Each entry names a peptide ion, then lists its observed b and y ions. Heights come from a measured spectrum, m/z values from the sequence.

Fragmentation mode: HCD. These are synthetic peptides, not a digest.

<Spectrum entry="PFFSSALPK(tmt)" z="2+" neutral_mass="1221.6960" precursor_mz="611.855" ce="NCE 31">
<data>
  <pt mz="245.128" int="0.31" ion="b2"/>
  <pt mz="376.276" int="0.10" ion="y1"/>
  <pt mz="392.197" int="0.11" ion="b3"/>
  <pt mz="473.328" int="1.00" ion="y2"/>
  <pt mz="479.229" int="0.05" ion="b4"/>
  <pt mz="566.261" int="0.02" ion="b5"/>
  <pt mz="586.413" int="0.18" ion="y3"/>
  <pt mz="637.298" int="0.06" ion="b6"/>
  <pt mz="657.450" int="0.15" ion="y4"/>
  <pt mz="744.482" int="0.17" ion="y5"/>
  <pt mz="750.382" int="0.04" ion="b7"/>
  <pt mz="831.514" int="0.21" ion="y6"/>
  <pt mz="978.582" int="0.21" ion="y7"/>
  <pt mz="1125.651" int="0.02" ion="y8"/>
</data>
</Spectrum>

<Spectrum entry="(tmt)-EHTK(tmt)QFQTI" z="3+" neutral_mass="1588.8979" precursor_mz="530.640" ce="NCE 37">
<data>
  <pt mz="132.102" int="0.19" ion="y1"/>
  <pt mz="233.150" int="0.28" ion="y2"/>
  <pt mz="248.639" int="0.13" ion="b2^2"/>
  <pt mz="299.163" int="0.07" ion="b3^2"/>
  <pt mz="359.213" int="0.16" ion="b1"/>
  <pt mz="477.792" int="0.82" ion="b4^2"/>
  <pt mz="496.272" int="0.19" ion="b2"/>
  <pt mz="541.822" int="1.00" ion="b5^2"/>
  <pt mz="615.356" int="0.51" ion="b6^2"/>
  <pt mz="616.353" int="0.06" ion="y8^2"/>
  <pt mz="679.385" int="0.44" ion="b7^2"/>
  <pt mz="729.909" int="0.09" ion="b8^2"/>
</data>
</Spectrum>

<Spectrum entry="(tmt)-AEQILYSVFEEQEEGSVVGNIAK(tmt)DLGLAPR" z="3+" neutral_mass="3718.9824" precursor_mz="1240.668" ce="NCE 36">
<data>
  <pt mz="175.119" int="0.11" ion="y1"/>
  <pt mz="272.172" int="0.29" ion="y2"/>
  <pt mz="301.207" int="0.21" ion="b1"/>
  <pt mz="343.209" int="0.20" ion="y3"/>
  <pt mz="430.250" int="0.39" ion="b2"/>
  <pt mz="456.293" int="0.06" ion="y4"/>
  <pt mz="513.314" int="0.20" ion="y5"/>
  <pt mz="549.845" int="0.06" ion="y8^2"/>
  <pt mz="558.308" int="0.91" ion="b3"/>
  <pt mz="585.364" int="0.08" ion="y9^2"/>
  <pt mz="626.398" int="1.00" ion="y6"/>
  <pt mz="641.906" int="0.05" ion="y10^2"/>
  <pt mz="671.393" int="0.85" ion="b4"/>
  <pt mz="698.927" int="0.05" ion="y11^2"/>
  <pt mz="727.438" int="0.17" ion="y12^2"/>
  <pt mz="741.425" int="0.17" ion="y7"/>
  <pt mz="776.972" int="0.11" ion="y13^2"/>
  <pt mz="784.477" int="0.86" ion="b5"/>
  <pt mz="826.506" int="0.06" ion="y14^2"/>
  <pt mz="870.022" int="0.05" ion="y15^2"/>
  <pt mz="898.533" int="0.17" ion="y16^2"/>
  <pt mz="947.540" int="0.52" ion="b6"/>
  <pt mz="963.055" int="0.09" ion="y17^2"/>
  <pt mz="1027.576" int="0.05" ion="y18^2"/>
  <pt mz="1034.572" int="0.35" ion="b7"/>
  <pt mz="1091.605" int="0.05" ion="y19^2"/>
  <pt mz="1098.683" int="0.09" ion="y8"/>
  <pt mz="1133.640" int="0.21" ion="b8"/>
  <pt mz="1156.126" int="0.05" ion="y20^2"/>
  <pt mz="1169.720" int="0.17" ion="y9"/>
  <pt mz="1280.709" int="0.15" ion="b9"/>
  <pt mz="1294.182" int="0.03" ion="y22^2"/>
  <pt mz="1387.232" int="0.03" ion="y24^2"/>
  <pt mz="1396.847" int="0.06" ion="y11"/>
  <pt mz="1409.751" int="0.11" ion="b10"/>
  <pt mz="1453.869" int="0.27" ion="y12"/>
  <pt mz="1468.764" int="0.02" ion="y25^2"/>
  <pt mz="1538.794" int="0.08" ion="b11"/>
  <pt mz="1547.803" int="0.02" ion="b24^2"/>
  <pt mz="1552.937" int="0.15" ion="y13"/>
  <pt mz="1652.006" int="0.05" ion="y14"/>
  <pt mz="1666.853" int="0.02" ion="b12"/>
  <pt mz="1739.038" int="0.02" ion="y15"/>
  <pt mz="1796.059" int="0.06" ion="y16"/>
  <pt mz="1925.102" int="0.02" ion="y17"/>
</data>
</Spectrum>

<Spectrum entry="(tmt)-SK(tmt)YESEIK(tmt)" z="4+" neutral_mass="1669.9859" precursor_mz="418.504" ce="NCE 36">
<data>
  <pt mz="245.184" int="0.02" ion="y2^2"/>
  <pt mz="376.276" int="1.00" ion="y1"/>
  <pt mz="417.742" int="0.02" ion="y5^2"/>
  <pt mz="419.265" int="0.38" ion="b3^2"/>
  <pt mz="452.271" int="0.01" ion="y7^3"/>
  <pt mz="483.787" int="0.26" ion="b4^2"/>
  <pt mz="489.360" int="0.46" ion="y2"/>
  <pt mz="527.303" int="0.18" ion="b5^2"/>
  <pt mz="591.824" int="0.22" ion="b6^2"/>
  <pt mz="618.402" int="0.11" ion="y3"/>
  <pt mz="705.434" int="0.12" ion="y4"/>
  <pt mz="834.477" int="0.01" ion="y5"/>
</data>
</Spectrum>

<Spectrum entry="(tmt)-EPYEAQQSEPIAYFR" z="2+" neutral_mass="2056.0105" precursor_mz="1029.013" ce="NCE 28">
<data>
  <pt mz="175.119" int="0.10" ion="y1"/>
  <pt mz="322.187" int="0.05" ion="y2"/>
  <pt mz="359.213" int="1.00" ion="b1"/>
  <pt mz="456.266" int="0.04" ion="b2"/>
  <pt mz="485.251" int="0.07" ion="y3"/>
  <pt mz="556.288" int="0.07" ion="y4"/>
  <pt mz="619.329" int="0.06" ion="b3"/>
  <pt mz="748.371" int="0.21" ion="b4"/>
  <pt mz="766.425" int="0.36" ion="y6"/>
  <pt mz="819.409" int="0.09" ion="b5"/>
  <pt mz="849.910" int="0.26" ion="y14^2"/>
  <pt mz="895.467" int="0.04" ion="y7"/>
  <pt mz="947.467" int="0.10" ion="b6"/>
  <pt mz="982.499" int="0.11" ion="y8"/>
  <pt mz="1075.526" int="0.09" ion="b7"/>
  <pt mz="1110.558" int="0.09" ion="y9"/>
  <pt mz="1162.558" int="0.02" ion="b8"/>
  <pt mz="1238.616" int="0.08" ion="y10"/>
  <pt mz="1291.600" int="0.25" ion="b9"/>
  <pt mz="1309.654" int="0.17" ion="y11"/>
  <pt mz="1438.696" int="0.06" ion="y12"/>
  <pt mz="1501.737" int="0.03" ion="b11"/>
  <pt mz="1572.774" int="0.03" ion="b12"/>
  <pt mz="1698.812" int="0.32" ion="y14"/>
  <pt mz="1735.838" int="0.02" ion="b13"/>
  <pt mz="1882.906" int="0.02" ion="b14"/>
</data>
</Spectrum>

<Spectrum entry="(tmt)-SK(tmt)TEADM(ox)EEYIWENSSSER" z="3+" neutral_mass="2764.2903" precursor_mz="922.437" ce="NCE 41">
<data>
  <pt mz="175.119" int="0.38" ion="y1"/>
  <pt mz="304.162" int="0.04" ion="y2"/>
  <pt mz="317.202" int="0.07" ion="b1"/>
  <pt mz="388.258" int="0.06" ion="b3^2"/>
  <pt mz="391.194" int="0.07" ion="y3"/>
  <pt mz="452.779" int="0.31" ion="b4^2"/>
  <pt mz="478.226" int="0.10" ion="y4"/>
  <pt mz="488.297" int="0.08" ion="b5^2"/>
  <pt mz="545.811" int="1.00" ion="b6^2"/>
  <pt mz="565.258" int="0.12" ion="y5"/>
  <pt mz="679.301" int="0.25" ion="y6"/>
  <pt mz="683.850" int="0.08" ion="b8^2"/>
  <pt mz="748.371" int="0.11" ion="b9^2"/>
  <pt mz="808.343" int="0.18" ion="y7"/>
  <pt mz="904.550" int="0.06" ion="b4"/>
  <pt mz="994.422" int="0.32" ion="y8"/>
  <pt mz="1090.615" int="0.07" ion="b6"/>
  <pt mz="1107.506" int="0.09" ion="y9"/>
  <pt mz="1270.570" int="0.08" ion="y10"/>
</data>
</Spectrum>

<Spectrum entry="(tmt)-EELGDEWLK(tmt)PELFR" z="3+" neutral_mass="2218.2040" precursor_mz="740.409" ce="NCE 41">
<data>
  <pt mz="175.119" int="0.99" ion="y1"/>
  <pt mz="322.187" int="0.15" ion="y2"/>
  <pt mz="359.213" int="0.57" ion="b1"/>
  <pt mz="435.271" int="0.48" ion="y3"/>
  <pt mz="488.255" int="0.80" ion="b2"/>
  <pt mz="509.816" int="0.12" ion="y6^2"/>
  <pt mz="564.314" int="0.06" ion="y4"/>
  <pt mz="566.358" int="0.12" ion="y7^2"/>
  <pt mz="601.339" int="0.29" ion="b3"/>
  <pt mz="658.361" int="0.18" ion="b4"/>
  <pt mz="659.398" int="0.21" ion="y8^2"/>
  <pt mz="661.367" int="0.85" ion="y5"/>
  <pt mz="723.919" int="0.31" ion="y9^2"/>
  <pt mz="773.388" int="1.00" ion="b5"/>
  <pt mz="779.930" int="0.32" ion="b9^2"/>
  <pt mz="781.432" int="0.03" ion="y10^2"/>
  <pt mz="809.943" int="0.07" ion="y11^2"/>
  <pt mz="828.456" int="0.01" ion="b10^2"/>
  <pt mz="866.485" int="0.07" ion="y12^2"/>
  <pt mz="892.977" int="0.13" ion="b11^2"/>
  <pt mz="902.430" int="0.57" ion="b6"/>
  <pt mz="931.006" int="0.06" ion="y13^2"/>
  <pt mz="949.519" int="0.03" ion="b12^2"/>
  <pt mz="1018.625" int="0.14" ion="y6"/>
  <pt mz="1023.053" int="0.08" ion="b13^2"/>
  <pt mz="1088.510" int="0.21" ion="b7"/>
  <pt mz="1131.709" int="0.10" ion="y7"/>
  <pt mz="1201.594" int="0.13" ion="b8"/>
  <pt mz="1317.788" int="0.05" ion="y8"/>
  <pt mz="1446.831" int="0.04" ion="y9"/>
  <pt mz="1561.858" int="0.01" ion="y10"/>
  <pt mz="1618.879" int="0.05" ion="y11"/>
</data>
</Spectrum>

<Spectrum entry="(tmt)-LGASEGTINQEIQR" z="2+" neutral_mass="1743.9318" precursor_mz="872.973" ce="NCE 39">
<data>
  <pt mz="175.119" int="1.00" ion="y1"/>
  <pt mz="303.178" int="0.25" ion="y2"/>
  <pt mz="343.254" int="0.89" ion="b1"/>
  <pt mz="400.276" int="0.67" ion="b2"/>
  <pt mz="416.262" int="0.60" ion="y3"/>
  <pt mz="471.313" int="0.57" ion="b3"/>
  <pt mz="545.304" int="0.15" ion="y4"/>
  <pt mz="558.345" int="0.35" ion="b4"/>
  <pt mz="673.363" int="0.19" ion="y5"/>
  <pt mz="687.387" int="0.44" ion="b5"/>
  <pt mz="744.409" int="0.34" ion="b6"/>
  <pt mz="787.406" int="0.19" ion="y6"/>
  <pt mz="845.457" int="0.78" ion="b7"/>
  <pt mz="900.490" int="0.12" ion="y7"/>
  <pt mz="958.541" int="0.39" ion="b8"/>
  <pt mz="1001.537" int="0.08" ion="y8"/>
  <pt mz="1058.559" int="0.59" ion="y9"/>
  <pt mz="1072.584" int="0.29" ion="b9"/>
  <pt mz="1187.601" int="0.16" ion="y10"/>
  <pt mz="1200.642" int="0.12" ion="b10"/>
  <pt mz="1274.634" int="0.31" ion="y11"/>
  <pt mz="1329.685" int="0.27" ion="b11"/>
  <pt mz="1345.671" int="0.15" ion="y12"/>
  <pt mz="1402.692" int="0.79" ion="y13"/>
  <pt mz="1442.769" int="0.06" ion="b12"/>
  <pt mz="1570.827" int="0.16" ion="b13"/>
</data>
</Spectrum>

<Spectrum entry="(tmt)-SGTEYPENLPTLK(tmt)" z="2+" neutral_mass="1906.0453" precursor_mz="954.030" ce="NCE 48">
<data>
  <pt mz="317.202" int="0.29" ion="b1"/>
  <pt mz="374.224" int="0.28" ion="b2"/>
  <pt mz="376.276" int="0.48" ion="y1"/>
  <pt mz="475.271" int="0.49" ion="b3"/>
  <pt mz="489.360" int="0.18" ion="y2"/>
  <pt mz="590.407" int="0.07" ion="y3"/>
  <pt mz="604.314" int="1.00" ion="b4"/>
  <pt mz="687.460" int="0.29" ion="y4"/>
  <pt mz="767.377" int="0.29" ion="b5"/>
  <pt mz="800.544" int="0.03" ion="y5"/>
  <pt mz="864.430" int="0.03" ion="b6"/>
  <pt mz="993.473" int="0.07" ion="b7"/>
  <pt mz="1107.516" int="0.07" ion="b8"/>
</data>
</Spectrum>